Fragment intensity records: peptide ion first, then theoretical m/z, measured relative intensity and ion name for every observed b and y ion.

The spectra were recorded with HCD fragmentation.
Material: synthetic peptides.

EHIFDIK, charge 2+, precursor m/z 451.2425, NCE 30
* ion at 147.113, 57 [y1]
* ion at 260.197, 100 [y2]
* ion at 267.109, 64 [b2]
* ion at 375.224, 10 [y3]
* ion at 380.193, 31 [b3]
* ion at 386.721, 11 [y6++]
* ion at 522.292, 22 [y4]
* ion at 527.261, 3 [b4]
* ion at 635.376, 29 [y5]
* ion at 642.288, 20 [b5]
* ion at 755.372, 1 [b6]
* ion at 772.435, 1 [y6]

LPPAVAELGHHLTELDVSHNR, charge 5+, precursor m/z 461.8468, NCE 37
* ion at 175.119, 49 [y1]
* ion at 211.144, 32 [b2]
* ion at 213.614, 18 [y3++]
* ion at 257.130, 18 [y4++]
* ion at 289.162, 22 [y2]
* ion at 306.664, 10 [y5++]
* ion at 379.234, 23 [b4]
* ion at 426.221, 51 [y3]
* ion at 478.302, 26 [b5]
* ion at 513.253, 100 [y4]
* ion at 535.765, 13 [y9++]
* ion at 565.302, 17 [b16+++]
* ion at 612.321, 62 [y5]
* ion at 678.382, 18 [b7]
* ion at 727.348, 46 [y6]
* ion at 840.432, 22 [y7]
* ion at 969.475, 12 [y8]
* ion at 1070.522, 28 [y9]
* ion at 1183.607, 20 [y10]

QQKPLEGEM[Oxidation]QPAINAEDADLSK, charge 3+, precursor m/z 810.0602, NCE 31
* ion at 147.113, 15 [y1]
* ion at 234.145, 28 [y2]
* ion at 257.124, 18 [b2]
* ion at 347.229, 22 [y3]
* ion at 462.256, 16 [y4]
* ion at 529.253, 25 [b9++]
* ion at 533.293, 25 [y5]
* ion at 538.267, 10 [y10++]
* ion at 593.282, 10 [b10++]
* ion at 622.312, 37 [y12++]
* ion at 648.320, 30 [y6]
* ion at 677.327, 17 [b12++]
* ion at 724.399, 7 [b6]
* ion at 777.362, 37 [y7]
* ion at 848.400, 52 [y8]
* ion at 910.463, 8 [b8]
* ion at 962.443, 100 [y9]
* ion at 1022.481, 6 [y19++]
* ion at 1041.476, 4 [b19++]
* ion at 1057.498, 15 [b9]
* ion at 1075.527, 49 [y10]
* ion at 1086.528, 7 [y20++]
* ion at 1146.564, 24 [y11]
* ion at 1150.557, 5 [y21++]
* ion at 1185.557, 10 [b10]
* ion at 1243.616, 92 [y12]
* ion at 1353.647, 4 [b12]

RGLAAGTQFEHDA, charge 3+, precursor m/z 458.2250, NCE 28
* ion at 205.082, 21 [y2]
* ion at 235.148, 17 [b5++]
* ion at 263.658, 10 [b6++]
* ion at 309.630, 12 [y5++]
* ion at 327.214, 19 [b3]
* ion at 342.141, 63 [y3]
* ion at 378.212, 41 [b8++]
* ion at 398.251, 86 [b4]
* ion at 469.288, 86 [b5]
* ion at 471.183, 32 [y4]
* ion at 526.310, 100 [b6]
* ion at 618.252, 88 [y5]
* ion at 627.357, 34 [b7]
* ion at 746.310, 20 [y6]
* ion at 755.416, 40 [b8]
* ion at 904.380, 6 [y8]

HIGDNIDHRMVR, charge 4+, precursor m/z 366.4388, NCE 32
* ion at 175.119, 21 [y1]
* ion at 203.118, 1 [y3++]
* ion at 233.467, 7 [y5+++]
* ion at 251.150, 25 [b2]
* ion at 271.810, 1 [y6+++]
* ion at 274.187, 3 [y2]
* ion at 281.168, 5 [y4++]
* ion at 308.172, 6 [b3]
* ion at 349.698, 100 [y5++]
* ion at 405.228, 10 [y3]
* ion at 407.211, 19 [y6++]
* ion at 423.199, 19 [b4]
* ion at 463.753, 3 [y7++]
* ion at 520.775, 2 [y8++]
* ion at 537.242, 14 [b5]
* ion at 561.329, 1 [y4]
* ion at 606.799, 1 [y10++]

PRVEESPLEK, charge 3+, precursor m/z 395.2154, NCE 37
* ion at 127.584, 2 [b2++]
* ion at 147.113, 46 [y1]
* ion at 177.118, 4 [b3++]
* ion at 241.640, 27 [b4++]
* ion at 243.650, 29 [y4++]
* ion at 254.161, 100 [b2]
* ion at 276.155, 53 [y2]
* ion at 306.161, 17 [b5++]
* ion at 349.677, 6 [b6++]
* ion at 353.230, 20 [b3]
* ion at 389.239, 39 [y3]
* ion at 398.203, 1 [b7++]
* ion at 482.272, 85 [b4]
* ion at 486.292, 51 [y4]
* ion at 573.324, 10 [y5]
* ion at 611.315, 63 [b5]
* ion at 698.347, 27 [b6]
* ion at 702.367, 1 [y6]
* ion at 795.400, 1 [b7]
* ion at 831.409, 1 [y7]
* ion at 908.484, 1 [b8]

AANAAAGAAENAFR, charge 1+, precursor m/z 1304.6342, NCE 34
* ion at 175.119, 94 [y1]
* ion at 257.124, 28 [b3]
* ion at 322.187, 16 [y2]
* ion at 328.162, 42 [b4]
* ion at 393.224, 26 [y3]
* ion at 399.199, 32 [b5]
* ion at 470.236, 12 [b6]
* ion at 507.267, 100 [y4]
* ion at 527.257, 24 [b7]
* ion at 598.294, 32 [b8]
* ion at 636.310, 11 [y5]
* ion at 669.331, 17 [b9]
* ion at 707.347, 14 [y6]
* ion at 778.384, 10 [y7]
* ion at 798.374, 10 [b10]
* ion at 835.406, 16 [y8]
* ion at 906.443, 11 [y9]
* ion at 912.417, 5 [b11]
* ion at 977.480, 12 [y10]
* ion at 983.454, 16 [b12]
* ion at 1048.517, 16 [y11]
* ion at 1130.522, 3 [b13]
* ion at 1162.560, 8 [y12]

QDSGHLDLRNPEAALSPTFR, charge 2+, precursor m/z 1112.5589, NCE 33
* ion at 175.119, 11 [y1]
* ion at 520.288, 5 [y4]
* ion at 525.205, 1 [b5]
* ion at 607.320, 5 [y5]
* ion at 638.289, 2 [b6]
* ion at 720.404, 1 [y6]
* ion at 736.404, 68 [y13++]
* ion at 752.861, 1 [b14++]
* ion at 753.316, 12 [b7]
* ion at 791.441, 2 [y7]
* ion at 793.918, 5 [y14++]
* ion at 809.403, 2 [b15++]
* ion at 862.478, 10 [y8]
* ion at 947.500, 2 [y17++]
* ion at 991.016, 100 [y18++]
* ion at 991.521, 77 [y9]
* ion at 1088.573, 15 [y10]
* ion at 1136.544, 5 [b10]
* ion at 1202.616, 7 [y11]
* ion at 1362.640, 2 [b12]
* ion at 1471.802, 11 [y13]

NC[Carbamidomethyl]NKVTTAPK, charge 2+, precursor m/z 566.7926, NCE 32
* ion at 147.113, 17 [y1]
* ion at 244.166, 100 [y2]
* ion at 275.081, 25 [b2]
* ion at 315.203, 13 [y3]
* ion at 372.734, 1 [y7++]
* ion at 389.124, 5 [b3]
* ion at 409.695, 1 [b7++]
* ion at 416.250, 7 [y4]
* ion at 429.756, 6 [y8++]
* ion at 445.213, 1 [b8++]
* ion at 509.771, 36 [y9++]
* ion at 517.219, 4 [b4]
* ion at 517.298, 23 [y5]
* ion at 616.287, 4 [b5]
* ion at 616.366, 24 [y6]
* ion at 717.335, 4 [b6]
* ion at 744.461, 12 [y7]
* ion at 818.383, 3 [b7]
* ion at 858.504, 29 [y8]
* ion at 889.420, 17 [b8]
* ion at 1018.535, 2 [y9]

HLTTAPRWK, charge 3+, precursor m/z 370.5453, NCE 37
* ion at 147.113, 6 [y1]
* ion at 251.150, 100 [b2]
* ion at 293.677, 10 [y4++]
* ion at 329.195, 2 [y5++]
* ion at 333.192, 12 [y2]
* ion at 352.198, 16 [b3]
* ion at 389.222, 2 [b7++]
* ion at 430.243, 2 [y7++]
* ion at 453.246, 7 [b4]
* ion at 482.262, 1 [b8++]
* ion at 489.293, 9 [y3]
* ion at 524.283, 1 [b5]
* ion at 586.346, 59 [y4]
* ion at 657.383, 18 [y5]
* ion at 758.431, 14 [y6]
* ion at 859.478, 7 [y7]

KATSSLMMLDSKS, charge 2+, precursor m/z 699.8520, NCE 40
* ion at 106.050, 10 [y1]
* ion at 200.139, 66 [b2]
* ion at 234.145, 100 [y2]
* ion at 301.187, 17 [b3]
* ion at 321.177, 93 [y3]
* ion at 388.219, 15 [b4]
* ion at 436.204, 42 [y4]
* ion at 475.251, 17 [b5]
* ion at 549.288, 37 [y5]
* ion at 588.335, 72 [b6]
* ion at 680.328, 26 [y6]
* ion at 719.376, 84 [b7]
* ion at 811.369, 15 [y7]
* ion at 850.416, 44 [b8]
* ion at 924.453, 7 [y8]
* ion at 963.500, 11 [b9]
* ion at 1011.485, 6 [y9]
* ion at 1078.527, 11 [b10]
* ion at 1199.565, 8 [y11]